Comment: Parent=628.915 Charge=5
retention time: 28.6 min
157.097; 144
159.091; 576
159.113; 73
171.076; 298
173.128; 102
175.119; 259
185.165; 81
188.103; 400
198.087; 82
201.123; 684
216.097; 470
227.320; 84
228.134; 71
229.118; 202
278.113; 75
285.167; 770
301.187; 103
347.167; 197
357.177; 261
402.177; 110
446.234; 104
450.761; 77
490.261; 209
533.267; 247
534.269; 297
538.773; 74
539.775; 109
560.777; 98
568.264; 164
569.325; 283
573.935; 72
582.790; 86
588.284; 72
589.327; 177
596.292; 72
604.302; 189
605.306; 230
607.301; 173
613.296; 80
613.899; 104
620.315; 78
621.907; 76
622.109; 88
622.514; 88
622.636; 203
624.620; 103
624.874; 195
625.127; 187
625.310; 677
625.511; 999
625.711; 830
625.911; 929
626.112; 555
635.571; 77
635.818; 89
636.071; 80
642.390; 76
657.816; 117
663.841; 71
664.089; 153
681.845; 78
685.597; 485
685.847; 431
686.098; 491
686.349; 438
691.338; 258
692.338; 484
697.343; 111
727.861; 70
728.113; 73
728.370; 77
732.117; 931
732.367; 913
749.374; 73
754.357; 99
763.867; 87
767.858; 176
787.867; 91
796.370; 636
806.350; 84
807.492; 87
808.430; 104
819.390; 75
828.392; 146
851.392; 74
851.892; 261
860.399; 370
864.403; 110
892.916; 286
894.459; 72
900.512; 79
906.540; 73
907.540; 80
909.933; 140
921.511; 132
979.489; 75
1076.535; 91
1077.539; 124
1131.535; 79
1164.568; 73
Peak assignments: y1 = 175.119, y4 = 569.325, y4++ = 285.167, y9++ = 560.777, y11++ = 657.816, y13++ = 767.858, y14++ = 796.370, y15++ = 860.399, y15+++ = 573.935, y16++ = 909.933, b2 = 216.097, b3 = 402.177, b11++ = 605.306, y15-H2O++ = 851.392, y15-NH3++ = 851.892, b2-H2O = 198.087, b11-H2O++ = 596.292, a2 = 188.103, prec-H2O^5 = 625.310, prec-NH3^5 = 625.511, internal GGY = 278.113, imm(W) = 159.091, prec-NH3^5 iso1 = 625.711, prec-NH3^5 iso2 = 625.911, prec-NH3^5 iso3 = 626.112
Suggested sequence: NTWSILHTQGALVQGGYGHSSVYDHRTR
How sure: fairly high, 90%
Monoisotopic mass: 3139.5336 Da | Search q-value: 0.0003 | Observed mass: 3139.539 Da | Residues whose order the peaks leave open: N1-T2, S4-A11, G16-Y17, G18-H19, S20-D24, H25-T27

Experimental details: Conditions of this sample: material: plasma. Protease for the digest: trypsin. Fragmentation was carried out by HCD.